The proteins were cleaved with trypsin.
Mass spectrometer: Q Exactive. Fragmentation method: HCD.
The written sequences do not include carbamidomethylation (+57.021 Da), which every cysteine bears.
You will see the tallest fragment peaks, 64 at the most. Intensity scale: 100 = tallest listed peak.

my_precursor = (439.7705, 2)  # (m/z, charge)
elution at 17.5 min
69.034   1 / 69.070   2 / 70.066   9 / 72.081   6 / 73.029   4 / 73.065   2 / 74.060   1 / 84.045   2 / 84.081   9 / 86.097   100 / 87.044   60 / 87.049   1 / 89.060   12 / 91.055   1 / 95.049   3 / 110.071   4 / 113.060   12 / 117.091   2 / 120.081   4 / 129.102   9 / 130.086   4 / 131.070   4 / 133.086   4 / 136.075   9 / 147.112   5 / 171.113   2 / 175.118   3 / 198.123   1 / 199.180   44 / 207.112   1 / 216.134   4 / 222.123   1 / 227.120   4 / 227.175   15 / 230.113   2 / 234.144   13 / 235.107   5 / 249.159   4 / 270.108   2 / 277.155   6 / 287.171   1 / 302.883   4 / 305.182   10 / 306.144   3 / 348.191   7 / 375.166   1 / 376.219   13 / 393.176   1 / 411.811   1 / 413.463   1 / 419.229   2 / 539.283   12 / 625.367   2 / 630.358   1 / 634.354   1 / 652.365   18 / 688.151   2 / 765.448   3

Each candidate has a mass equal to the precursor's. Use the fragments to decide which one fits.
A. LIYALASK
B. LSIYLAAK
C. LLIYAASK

C; LLIYAASK. Matched b and y ions stand at 6 for A, 2 for B and 8 for C.

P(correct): 99%
Fragment annotation: {"147.112": "y1", "234.144": "y2", "305.182": "y3", "376.219": "y4", "539.283": "y5", "652.365": "y6", "765.448": "y7", "227.175": "b2", "129.102": "y1-H2O", "130.086": "y1-NH3", "216.134": "y2-H2O", "287.171": "y3-H2O", "634.354": "y6-H2O", "199.180": "a2", "207.112": "int. YA-CO", "230.113": "int. AAS", "235.107": "int. YA", "249.159": "int. IY-CO", "277.155": "int. IY", "306.144": "int. YAA", "348.191": "int. IYA", "393.176": "int. YAAS", "419.229": "int. IYAA", "84.081": "K-NH3 immonium", "86.097": "L/I immonium", "136.075": "Y immonium"}